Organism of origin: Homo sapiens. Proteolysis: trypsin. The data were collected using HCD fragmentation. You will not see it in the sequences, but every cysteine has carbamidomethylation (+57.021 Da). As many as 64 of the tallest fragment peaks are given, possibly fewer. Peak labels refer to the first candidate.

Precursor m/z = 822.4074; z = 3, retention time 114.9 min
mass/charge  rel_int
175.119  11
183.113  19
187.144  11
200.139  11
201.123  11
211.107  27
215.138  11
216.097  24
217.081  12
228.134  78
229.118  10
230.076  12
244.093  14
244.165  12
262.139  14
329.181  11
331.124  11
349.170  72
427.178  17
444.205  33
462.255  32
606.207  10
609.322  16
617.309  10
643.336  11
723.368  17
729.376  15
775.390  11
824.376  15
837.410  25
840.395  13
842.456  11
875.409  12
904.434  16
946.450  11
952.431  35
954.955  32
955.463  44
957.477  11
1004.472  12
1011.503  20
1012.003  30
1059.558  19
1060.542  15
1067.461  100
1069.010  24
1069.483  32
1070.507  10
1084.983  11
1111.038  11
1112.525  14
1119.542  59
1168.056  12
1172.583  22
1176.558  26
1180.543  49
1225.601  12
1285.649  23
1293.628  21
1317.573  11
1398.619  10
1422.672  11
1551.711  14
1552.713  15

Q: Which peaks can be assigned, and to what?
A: 262.139 -> y2, 349.170 -> y3, 462.255 -> y4, 609.322 -> y5, 723.368 -> y6, 837.410 -> y7, 952.431 -> y8, 1067.461 -> y9, 1180.543 -> y10, 1293.628 -> y11, 1422.672 -> y12, 1551.711 -> y13, 904.434 -> y16 2+, 954.955 -> y17 2+, 1011.503 -> y18 2+, 1069.010 -> y19 2+, 1119.542 -> y20 2+, 1176.558 -> y21 2+, 228.134 -> b2, 329.181 -> b3, 444.205 -> b4, 1172.583 -> b11, 1285.649 -> b12, 643.336 -> b12 2+, 946.450 -> y17-NH3 2+, 1111.038 -> y20-NH3 2+, 1168.056 -> y21-NH3 2+, 211.107 -> b2-NH3, 427.178 -> b4-NH3, 200.139 -> a2, 183.113 -> int(IS-H2O), 187.144 -> int(IT-CO), 201.123 -> int(IS), 215.138 -> int(IT), 216.097 -> int(NT), 217.081 -> int(TD), 229.118 -> int(DI), 230.076 -> int(DN), 331.124 -> int(NTD), 955.463 -> y17 2+ isotope, 1012.003 -> y18 2+ isotope, 1552.713 -> y13 isotope

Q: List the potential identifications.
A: INTDITGAKEELLDDNNFISDK
Assignment confidence: confident

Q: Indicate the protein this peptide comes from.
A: Zinc finger protein 644 (ZNF644, Q9H582), residues 31 to 52.